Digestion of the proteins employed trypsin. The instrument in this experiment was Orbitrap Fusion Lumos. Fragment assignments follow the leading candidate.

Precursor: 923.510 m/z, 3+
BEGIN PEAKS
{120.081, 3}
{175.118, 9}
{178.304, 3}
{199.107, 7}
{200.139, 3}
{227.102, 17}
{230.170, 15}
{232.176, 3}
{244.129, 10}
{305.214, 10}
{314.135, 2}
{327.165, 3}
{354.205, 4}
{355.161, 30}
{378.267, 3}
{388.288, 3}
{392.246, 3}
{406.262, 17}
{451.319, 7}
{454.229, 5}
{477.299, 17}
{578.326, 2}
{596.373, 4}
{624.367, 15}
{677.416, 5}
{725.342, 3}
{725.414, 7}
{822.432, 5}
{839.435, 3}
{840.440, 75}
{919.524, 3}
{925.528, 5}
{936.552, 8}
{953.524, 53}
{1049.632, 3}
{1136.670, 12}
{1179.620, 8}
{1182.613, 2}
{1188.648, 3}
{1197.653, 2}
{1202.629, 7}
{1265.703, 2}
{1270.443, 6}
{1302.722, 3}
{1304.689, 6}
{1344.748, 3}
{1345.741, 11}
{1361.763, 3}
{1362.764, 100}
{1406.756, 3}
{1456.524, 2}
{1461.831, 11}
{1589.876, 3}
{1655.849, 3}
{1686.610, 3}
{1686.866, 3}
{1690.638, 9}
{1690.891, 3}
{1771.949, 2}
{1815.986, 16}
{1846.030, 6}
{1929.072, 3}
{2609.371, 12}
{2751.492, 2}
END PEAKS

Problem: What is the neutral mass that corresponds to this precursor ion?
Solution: Applying (m/z − 1.00728) × 3 yields 2767.508 Da.

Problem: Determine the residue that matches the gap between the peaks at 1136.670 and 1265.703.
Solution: The residue mass of glutamate (E) is 129.043, which matches the gap of 129.033.

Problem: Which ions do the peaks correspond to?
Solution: 175.118 -> y1 | 936.552 -> y5 | 1049.632 -> y6 | 1136.670 -> y7 | 1265.703 -> y8 | 1362.764 -> y9 | 1461.831 -> y10 | 1815.986 -> y13 | 1929.072 -> y14 | 406.262 -> b1 | 477.299 -> b2 | 624.367 -> b3 | 725.414 -> b4 | 840.440 -> b5 | 953.524 -> b6 | 1179.620 -> b8 | 1406.756 -> b10 | 919.524 -> y5-NH3 | 1344.748 -> y9-H2O | 1345.741 -> y9-NH3 | 822.432 -> b5-H2O | 378.267 -> a1 | 596.373 -> a3 | 925.528 -> a6 | 199.107 -> int(PE-CO) | 227.102 -> int(PE) | 314.135 -> int(PES) | 355.161 -> int(PEQ) | 454.229 -> int(PEQV) | 120.081 -> imm F | 305.214 -> whole tag

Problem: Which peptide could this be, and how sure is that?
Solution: [+304.2071]-TAFTDLPEQVPESISNQK[+304.2071]R [99%]

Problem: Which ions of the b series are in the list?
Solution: b1, b2, b3, b4, b5, b6, b8 and b10.